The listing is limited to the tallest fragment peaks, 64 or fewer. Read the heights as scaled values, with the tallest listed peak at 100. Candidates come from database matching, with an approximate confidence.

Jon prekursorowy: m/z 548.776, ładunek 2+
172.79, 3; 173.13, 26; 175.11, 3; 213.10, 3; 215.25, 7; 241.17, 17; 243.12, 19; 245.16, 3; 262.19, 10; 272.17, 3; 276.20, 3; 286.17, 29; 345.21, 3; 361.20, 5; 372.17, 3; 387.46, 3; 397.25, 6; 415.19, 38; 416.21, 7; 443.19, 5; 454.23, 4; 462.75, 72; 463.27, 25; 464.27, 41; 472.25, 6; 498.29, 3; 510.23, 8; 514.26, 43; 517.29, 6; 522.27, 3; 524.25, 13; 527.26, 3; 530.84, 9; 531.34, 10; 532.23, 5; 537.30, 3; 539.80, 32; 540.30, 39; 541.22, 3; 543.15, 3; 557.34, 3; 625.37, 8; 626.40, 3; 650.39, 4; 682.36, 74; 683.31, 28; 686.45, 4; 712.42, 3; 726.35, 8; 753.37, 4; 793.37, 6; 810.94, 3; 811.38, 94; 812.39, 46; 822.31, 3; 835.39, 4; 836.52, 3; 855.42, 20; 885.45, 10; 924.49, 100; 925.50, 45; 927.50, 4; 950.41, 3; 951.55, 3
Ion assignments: 924.49 = y8, 811.38 = y7, 682.36 = y6, 462.75 = y8(2+), 812.39 = y7 iso1, 925.50 = y8 iso1, 415.19 = b4, 539.80 = prec-H2O(2+), 286.17 = b3, 683.31 = y6 iso1, 173.13 = b2, 524.25 = y4, 262.19 = y2, 625.37 = y5, 416.21 = b4 iso1, 793.37 = y7-H2O, 472.25 = b5, 397.25 = b4-H2O, 361.20 = y3, 454.23 = b5-H2O, 835.39 = b8, 950.41 = b9, 498.29 = y9(2+), 626.40 = y5 iso1, 245.16 = y2-NH3
Suggested sequence: TAIEGTYVDK - confident, 99%
PTMs: none
Chemical formula: C48H77N11O18
Monoisotopic mass: 1095.5448 Da
Matched intensity: 66%
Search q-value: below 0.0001
Source protein: Small ribosomal subunit protein uS17 (AB1Y20_013317, A0AB34IKV7)
Location: 55-64
Order not fixed by the main ion series: none

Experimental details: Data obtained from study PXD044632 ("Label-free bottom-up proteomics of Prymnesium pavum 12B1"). This sample is of Prymnesium parvum origin. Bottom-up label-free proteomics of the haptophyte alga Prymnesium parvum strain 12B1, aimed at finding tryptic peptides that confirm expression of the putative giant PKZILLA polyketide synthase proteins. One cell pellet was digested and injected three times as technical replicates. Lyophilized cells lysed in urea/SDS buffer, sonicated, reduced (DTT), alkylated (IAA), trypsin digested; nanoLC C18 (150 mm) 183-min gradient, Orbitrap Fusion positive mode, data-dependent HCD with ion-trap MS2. Sample details: strain: 12B1; material: lyophilized cell pellet; extract: tryptic peptides (urea/SDS lysate). The protease here was trypsin. MS instrument: Orbitrap Fusion | fragmentation: CID. Fragments were measured at unit resolution, so match them within 0.5 m/z.